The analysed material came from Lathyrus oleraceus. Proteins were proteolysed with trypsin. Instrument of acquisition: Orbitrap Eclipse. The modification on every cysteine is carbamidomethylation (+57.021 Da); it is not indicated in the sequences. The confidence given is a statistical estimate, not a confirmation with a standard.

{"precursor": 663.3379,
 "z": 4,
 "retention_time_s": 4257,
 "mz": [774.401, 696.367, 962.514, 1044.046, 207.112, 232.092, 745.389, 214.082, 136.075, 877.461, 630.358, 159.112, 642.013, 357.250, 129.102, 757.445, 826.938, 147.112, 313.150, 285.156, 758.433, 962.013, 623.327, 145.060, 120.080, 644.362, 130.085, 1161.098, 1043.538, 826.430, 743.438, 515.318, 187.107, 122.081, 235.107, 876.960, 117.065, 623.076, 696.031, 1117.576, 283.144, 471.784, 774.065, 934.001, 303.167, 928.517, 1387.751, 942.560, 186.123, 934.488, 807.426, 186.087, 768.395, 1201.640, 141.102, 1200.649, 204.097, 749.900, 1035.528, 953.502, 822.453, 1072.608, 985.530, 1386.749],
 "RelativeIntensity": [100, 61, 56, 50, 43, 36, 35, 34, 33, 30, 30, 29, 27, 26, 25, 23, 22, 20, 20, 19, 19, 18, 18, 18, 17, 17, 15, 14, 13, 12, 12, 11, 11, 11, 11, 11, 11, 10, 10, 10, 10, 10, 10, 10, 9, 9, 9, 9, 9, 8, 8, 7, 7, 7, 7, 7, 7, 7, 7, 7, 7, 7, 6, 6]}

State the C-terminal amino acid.
K = lysine.

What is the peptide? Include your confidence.
SGSVSFYGLTHQSVEEGKLESAPIK (0.99)

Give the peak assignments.
a2+	117.065
Imm-F	120.080
y1-H2O+	129.102
y1-NH3+	130.085
Imm-Y	136.075
b2+	145.060
y1+	147.112
a3+	204.097
b3-H2O+	214.082
b3+	232.092
b4-H2O+	313.150
y3+	357.250
y9++	471.784
y5+	515.318
y6+	644.362
y19+++	696.031
y7+	757.445
y21+++	774.065
y15++	826.430
y15++ isotope	826.938
y16++	876.960
y9+	942.560
y18-NH3++	953.502
y18++	962.013
y19++	1043.538
y11+	1200.649
y13+	1386.749
y13+ isotope	1387.751

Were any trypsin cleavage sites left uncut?
Missed after K18; count 1.

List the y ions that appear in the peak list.
y1, y3, y5, y6, y7, y9, y11, y13, y15, y16, y18, y19 and y21.

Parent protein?
Uncharacterized protein (KIW84_050580, A0A9D4WIW2, Pisum sativum), residues 106 to 130.